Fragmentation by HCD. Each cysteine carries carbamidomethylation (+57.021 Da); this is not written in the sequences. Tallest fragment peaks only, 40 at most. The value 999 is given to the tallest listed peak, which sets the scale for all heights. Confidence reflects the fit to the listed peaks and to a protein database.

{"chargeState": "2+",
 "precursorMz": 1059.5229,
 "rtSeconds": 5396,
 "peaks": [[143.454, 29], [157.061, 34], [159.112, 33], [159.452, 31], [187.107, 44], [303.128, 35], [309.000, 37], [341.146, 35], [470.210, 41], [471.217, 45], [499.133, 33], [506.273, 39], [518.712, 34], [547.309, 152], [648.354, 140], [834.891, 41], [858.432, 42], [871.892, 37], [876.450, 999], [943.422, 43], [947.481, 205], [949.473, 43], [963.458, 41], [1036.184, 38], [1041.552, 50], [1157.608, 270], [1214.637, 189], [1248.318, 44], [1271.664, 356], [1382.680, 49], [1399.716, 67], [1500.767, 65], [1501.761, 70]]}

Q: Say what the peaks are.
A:
- y5, 547.309
- y6 +T, 648.354
- y8 +PM, 876.450
- y9 +A, 947.481
- y11 +PL, 1157.608
- y12 +G, 1214.637
- y13 +G, 1271.664
- y14 +Q, 1399.716
- y15 +T, 1500.767
- b2 +SV, 187.107
- y8-H2O, 858.432
- y14-NH3, 1382.680
- b5-H2O, 471.217
- b10-H2O, 943.422
- a2, 159.112
- internal-SSQ, 303.128
- y15 isotope, 1501.761

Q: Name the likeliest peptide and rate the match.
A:
#1 SVSSQETQGGPLAPMTGTIEK [firm]

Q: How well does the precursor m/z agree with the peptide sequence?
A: Calculated m/z: 1059.5228; error: +0.1 ppm.

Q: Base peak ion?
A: m/z 876.450 corresponds to y8, i.e. the last 8 residues (PMTGTIEK), charge 1+.

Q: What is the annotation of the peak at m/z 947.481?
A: m/z 947.481: y9, the last 9 residues (APMTGTIEK), charge 1+.